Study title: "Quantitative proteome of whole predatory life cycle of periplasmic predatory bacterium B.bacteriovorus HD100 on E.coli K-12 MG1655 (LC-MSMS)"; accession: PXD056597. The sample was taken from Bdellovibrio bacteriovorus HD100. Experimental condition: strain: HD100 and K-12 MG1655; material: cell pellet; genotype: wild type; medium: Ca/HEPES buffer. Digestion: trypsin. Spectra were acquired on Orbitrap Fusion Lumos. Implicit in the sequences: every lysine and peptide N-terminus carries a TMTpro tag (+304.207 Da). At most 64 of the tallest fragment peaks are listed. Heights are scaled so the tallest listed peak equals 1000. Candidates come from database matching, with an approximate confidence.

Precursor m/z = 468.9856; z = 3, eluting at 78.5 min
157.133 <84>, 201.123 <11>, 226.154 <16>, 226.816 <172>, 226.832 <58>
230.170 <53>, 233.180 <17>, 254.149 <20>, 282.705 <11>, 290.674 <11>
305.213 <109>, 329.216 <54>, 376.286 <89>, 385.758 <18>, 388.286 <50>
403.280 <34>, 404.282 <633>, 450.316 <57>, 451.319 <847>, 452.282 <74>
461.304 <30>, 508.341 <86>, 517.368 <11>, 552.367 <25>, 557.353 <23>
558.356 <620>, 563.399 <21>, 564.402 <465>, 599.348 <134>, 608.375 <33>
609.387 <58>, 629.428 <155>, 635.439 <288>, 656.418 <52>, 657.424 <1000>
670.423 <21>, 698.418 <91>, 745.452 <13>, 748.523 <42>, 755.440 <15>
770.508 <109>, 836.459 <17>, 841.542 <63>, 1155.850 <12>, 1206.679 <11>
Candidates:
1) VPGVLALK: 99%
Mods: only the fixed ones | Chemical formula: C54[13C]14H119N11[15N]4O15 | Monoisotopic mass: 1403.9361 Da | Precursor mass error: -0.8 ppm | Matched intensity: 77% | Bonds covered: 6 of 7 | Protein's organism: Bdellovibrio bacteriovorus | Order not fixed by the main ion series: P2-G3
Ions assigned: b4 = 657.424 | y1 = 451.319 | b1 = 404.282 | b3 = 558.356 | y2 = 564.402 | y3 = 635.439 | a4 = 629.428 | intact tag = 305.213 | b5 = 770.508 | a1 = 376.286 | b6 = 841.542 | y4 = 748.523 | internal PGV = 254.149 | y2²⁺ = 282.705